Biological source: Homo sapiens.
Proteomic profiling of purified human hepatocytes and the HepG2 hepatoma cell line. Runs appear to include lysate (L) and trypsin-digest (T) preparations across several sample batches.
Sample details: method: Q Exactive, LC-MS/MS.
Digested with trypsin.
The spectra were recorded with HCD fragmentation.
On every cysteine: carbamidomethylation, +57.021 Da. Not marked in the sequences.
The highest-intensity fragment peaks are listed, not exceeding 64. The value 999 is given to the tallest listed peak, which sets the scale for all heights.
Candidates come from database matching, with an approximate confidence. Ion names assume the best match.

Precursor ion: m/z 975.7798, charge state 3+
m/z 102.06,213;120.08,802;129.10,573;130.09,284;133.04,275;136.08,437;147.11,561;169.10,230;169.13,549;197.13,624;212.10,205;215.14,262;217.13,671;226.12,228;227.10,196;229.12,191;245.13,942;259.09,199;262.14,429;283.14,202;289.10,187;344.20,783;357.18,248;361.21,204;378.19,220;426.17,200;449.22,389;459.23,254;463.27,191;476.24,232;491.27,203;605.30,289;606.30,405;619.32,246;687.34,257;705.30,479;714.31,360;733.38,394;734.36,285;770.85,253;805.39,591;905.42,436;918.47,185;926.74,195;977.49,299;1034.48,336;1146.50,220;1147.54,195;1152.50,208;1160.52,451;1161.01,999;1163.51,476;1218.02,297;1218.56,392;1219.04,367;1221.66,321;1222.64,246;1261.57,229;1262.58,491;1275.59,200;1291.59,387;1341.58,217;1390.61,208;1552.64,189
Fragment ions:
ion	m/z
y1 +K	147.11
y2 +D	262.14
y3 +V	361.21
y4 +D	476.24
y6 +KE	733.38
y8 +GD	905.42
y9 +E	1034.48
y10 +E	1163.51
y20^2	1160.52
y21^2 +N[Deamidated]	1218.02
b2 +FP	245.13
b3 +V	344.20
b4 +F	491.27
b5 +N[Deamidated]	606.30
y1-18	129.10
y1-17	130.09
b20-17^2	1152.50
a2	217.13
a4	463.27
internal-PA	169.10
internal-PV-28	169.13
internal-PV	197.13
internal-VE	229.12
internal-EE	259.09
internal-CQ	289.10
internal-QVE	357.18
internal-PVFN[Deamidated]	459.23
imm(E)	102.06
imm(F)	120.08
imm(C(cam))	133.04
y20^2 iso1	1161.01
Peptide: FPVFN[Deamidated]PATEEELCQVEEGDKEDVDK (fair, 80%); alternatively FPVFNPATEEELCQ[Deamidated]VEEGDKEDVDK (speculative, 15%)
Protein match: Aldehyde dehydrogenase 1A1 (ALDH1A1, P00352)